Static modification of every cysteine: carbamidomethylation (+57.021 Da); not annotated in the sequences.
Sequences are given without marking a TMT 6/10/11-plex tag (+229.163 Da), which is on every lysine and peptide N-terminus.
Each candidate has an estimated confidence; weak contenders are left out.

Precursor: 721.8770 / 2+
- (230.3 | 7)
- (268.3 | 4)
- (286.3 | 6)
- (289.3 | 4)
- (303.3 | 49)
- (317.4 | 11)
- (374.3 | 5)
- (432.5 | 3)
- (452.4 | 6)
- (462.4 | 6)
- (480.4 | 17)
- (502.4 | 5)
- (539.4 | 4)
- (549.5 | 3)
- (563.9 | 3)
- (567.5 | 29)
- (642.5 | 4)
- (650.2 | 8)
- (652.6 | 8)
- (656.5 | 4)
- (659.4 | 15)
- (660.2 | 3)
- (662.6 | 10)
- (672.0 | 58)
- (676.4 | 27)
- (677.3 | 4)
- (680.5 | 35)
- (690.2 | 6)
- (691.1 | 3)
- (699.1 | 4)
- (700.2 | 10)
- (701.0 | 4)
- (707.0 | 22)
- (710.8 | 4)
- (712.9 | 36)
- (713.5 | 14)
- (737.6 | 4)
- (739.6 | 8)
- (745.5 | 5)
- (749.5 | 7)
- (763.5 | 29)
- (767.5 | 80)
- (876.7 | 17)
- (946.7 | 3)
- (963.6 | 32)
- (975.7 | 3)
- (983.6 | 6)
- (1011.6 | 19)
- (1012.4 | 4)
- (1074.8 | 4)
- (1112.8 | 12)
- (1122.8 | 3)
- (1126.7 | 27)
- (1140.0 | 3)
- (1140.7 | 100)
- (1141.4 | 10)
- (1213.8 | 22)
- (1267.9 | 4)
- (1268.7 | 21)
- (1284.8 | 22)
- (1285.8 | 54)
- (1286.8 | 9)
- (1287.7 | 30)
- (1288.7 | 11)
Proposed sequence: SYSLSPFEQR (confidence 0.99)
Modified residues: only the fixed ones
Elemental formula: C62[13C]4H100N15[15N]O20
Calculated monoisotopic mass: 1441.7404 Da
Precursor error: -0.7 ppm
Explained intensity: 62%
Backbone bonds with an ion: 8 of 9
Species: Mus musculus
Peptide ends: one end was not made by the enzyme
Order not fixed by the main ion series: P6-F7
Assigned peaks: 303.3 = y2 | 676.4 = y5 | 763.5 = y6 | 876.7 = y7 | 963.6 = y8 | 1126.7 = y9 | 563.9 = y9++ | 317.4 = b1 | 480.4 = b2 | 567.5 = b3 | 680.5 = b4 | 767.5 = b5 | 1011.6 = b7 | 1140.7 = b8 | 1268.7 = b9 | 286.3 = y2-NH3 | 659.4 = y5-NH3 | 745.5 = y6-H2O | 462.4 = b2-H2O | 549.5 = b3-H2O | 662.6 = b4-H2O | 749.5 = b5-H2O | 289.3 = a1 | 452.4 = a2 | 539.4 = a3 | 652.6 = a4 | 712.9 = precursor-H2O++ | 660.2 = y5-NH3 iso1 | 677.3 = y5 iso1

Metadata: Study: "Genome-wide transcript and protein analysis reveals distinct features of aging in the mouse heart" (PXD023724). Organism(s): Mus musculus. Conditions of this sample: strain: Diversity Outbred; material: heart; mixed in run: 10 mice of ages 6, 12 and 18 months, both sexes. Digestion: trypsin. Acquired on Orbitrap Fusion with CID. Low-resolution MS/MS; allow 0.5 m/z on fragment masses.